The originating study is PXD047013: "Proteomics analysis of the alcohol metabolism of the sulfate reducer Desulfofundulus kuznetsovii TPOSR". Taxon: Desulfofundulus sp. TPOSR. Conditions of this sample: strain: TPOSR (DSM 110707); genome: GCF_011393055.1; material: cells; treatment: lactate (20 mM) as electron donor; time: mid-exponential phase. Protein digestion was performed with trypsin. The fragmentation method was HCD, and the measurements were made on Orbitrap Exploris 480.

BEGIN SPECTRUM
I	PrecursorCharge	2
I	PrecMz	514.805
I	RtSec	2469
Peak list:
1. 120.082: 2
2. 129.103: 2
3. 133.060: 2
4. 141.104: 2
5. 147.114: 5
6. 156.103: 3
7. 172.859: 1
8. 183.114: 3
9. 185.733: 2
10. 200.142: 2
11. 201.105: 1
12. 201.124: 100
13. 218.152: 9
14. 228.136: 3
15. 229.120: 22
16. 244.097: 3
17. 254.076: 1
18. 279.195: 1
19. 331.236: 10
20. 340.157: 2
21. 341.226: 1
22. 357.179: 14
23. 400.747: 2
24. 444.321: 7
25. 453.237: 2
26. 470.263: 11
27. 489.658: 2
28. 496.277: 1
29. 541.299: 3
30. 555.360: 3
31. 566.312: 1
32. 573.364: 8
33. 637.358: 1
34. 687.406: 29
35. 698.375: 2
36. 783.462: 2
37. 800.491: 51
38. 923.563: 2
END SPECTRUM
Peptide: DILNELLAK
ID confidence: 0.99
PTMs: none | Matched intensity: 87% | Bonds covered: 7 of 8 | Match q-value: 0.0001 | Observed mass: 1027.595 Da
Fragment assignments:
  129.103 y1-H2O
  147.114 y1
  200.142 y2-H2O
  201.124 a2
  218.152 y2
  228.136 int(LN)
  229.120 b2
  331.236 y3
  357.179 int(LNE)
  400.747 y7^2+
  444.321 y4
  470.263 int(ILNE)
  573.364 y5
  687.406 y6
  698.375 b6
  783.462 y7-NH3
  800.491 y7